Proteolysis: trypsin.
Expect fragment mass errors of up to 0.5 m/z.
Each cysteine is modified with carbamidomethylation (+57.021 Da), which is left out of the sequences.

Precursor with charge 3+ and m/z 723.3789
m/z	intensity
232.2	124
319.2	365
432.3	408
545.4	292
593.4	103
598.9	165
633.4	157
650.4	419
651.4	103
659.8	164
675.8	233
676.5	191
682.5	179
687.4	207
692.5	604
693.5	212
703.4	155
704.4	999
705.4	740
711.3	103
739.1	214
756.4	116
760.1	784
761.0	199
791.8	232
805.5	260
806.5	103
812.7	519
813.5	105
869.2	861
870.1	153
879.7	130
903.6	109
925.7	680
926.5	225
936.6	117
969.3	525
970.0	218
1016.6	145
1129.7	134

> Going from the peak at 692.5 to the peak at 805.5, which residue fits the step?
gap=113.0; residue=leucine or isoleucine (L/I); residue mass=113.1

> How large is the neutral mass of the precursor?
From (m/z − 1.00728) × 3 we get 2167.115 Da.

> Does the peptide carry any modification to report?
No, nothing to report.

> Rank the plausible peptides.
GPPNANVAPPGPYMIFLLSGR - very strong, 99%

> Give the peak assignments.
232.2 [y(2)]; 319.2 [y(3)]; 432.3 [y(4)]; 545.4 [y(5)]; 598.9 [y(10)^2+]; 633.4 [b(7)-NH3]; 650.4 [b(7)]; 651.4 [b(7) isotope]; 675.8 [y(12)^2+]; 682.5 [b(14)^2+]; 692.5 [y(6)]; 693.5 [y(6) isotope]; 703.4 [b(8)-H2O]; 704.4 [b(8)-NH3]; 739.1 [b(15)^2+]; 760.1 [y(14)^2+]; 805.5 [y(7)]; 806.5 [y(7) isotope]; 812.7 [b(16)^2+]; 869.2 [b(17)^2+]; 925.7 [b(18)^2+]; 936.6 [y(8)]; 969.3 [b(19)^2+]

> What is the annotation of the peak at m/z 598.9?
The ion at m/z 598.9 is y(10)^2+, corresponding to the last 10 residues (PYMIFLLSGR), charge 2+.